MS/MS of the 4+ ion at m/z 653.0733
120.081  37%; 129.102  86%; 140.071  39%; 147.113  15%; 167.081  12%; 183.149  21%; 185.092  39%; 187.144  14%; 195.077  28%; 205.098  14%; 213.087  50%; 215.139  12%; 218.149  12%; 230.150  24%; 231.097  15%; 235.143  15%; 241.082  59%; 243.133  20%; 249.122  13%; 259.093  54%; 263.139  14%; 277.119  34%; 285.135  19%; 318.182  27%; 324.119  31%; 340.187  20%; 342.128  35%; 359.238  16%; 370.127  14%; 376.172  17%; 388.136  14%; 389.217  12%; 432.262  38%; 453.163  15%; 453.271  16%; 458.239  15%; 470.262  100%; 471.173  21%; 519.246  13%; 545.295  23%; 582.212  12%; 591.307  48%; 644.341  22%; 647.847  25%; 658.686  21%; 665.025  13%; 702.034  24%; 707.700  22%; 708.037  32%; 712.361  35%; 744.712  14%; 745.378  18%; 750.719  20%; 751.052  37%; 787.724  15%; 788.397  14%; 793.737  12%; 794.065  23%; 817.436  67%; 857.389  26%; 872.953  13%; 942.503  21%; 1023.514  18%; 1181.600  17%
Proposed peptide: ETEEEETKPIELPVKEEEPPEK
Assignment confidence: fairly confident
Modifications: none | Calculated mass: 2608.2643 Da | Share of listed intensity explained: 47% | Bond coverage: 10 of 21 | Protein: SAP domain-containing ribonucleoprotein (SARNP, P82979) | Position in protein: 59-80 | Observed mass: 2608.264 Da
Matched peaks:
* 147.113 = y1+
* 470.262 = y4+
* 857.389 = y7+
* 1181.600 = y10+
* 591.307 = y10++
* 647.847 = y11++
* 712.361 = y12++
* 817.436 = y14++
* 545.295 = y14+++
* 707.700 = y18+++
* 750.719 = y19+++
* 793.737 = y20+++
* 231.097 = b2+
* 129.102 = y1-H2O+
* 213.087 = b2-H2O+
* 342.128 = b3-H2O+
* 471.173 = b4-H2O+
* 340.187 = PIE internal
* 370.127 = EEE-H2O internal
* 388.136 = EEE internal
* 453.271 = PIEL internal
* 708.037 = y18+++ isotope
* 751.052 = y19+++ isotope
* 794.065 = y20+++ isotope

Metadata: The sample derives from Homo sapiens. Peptide fragmentation: HCD.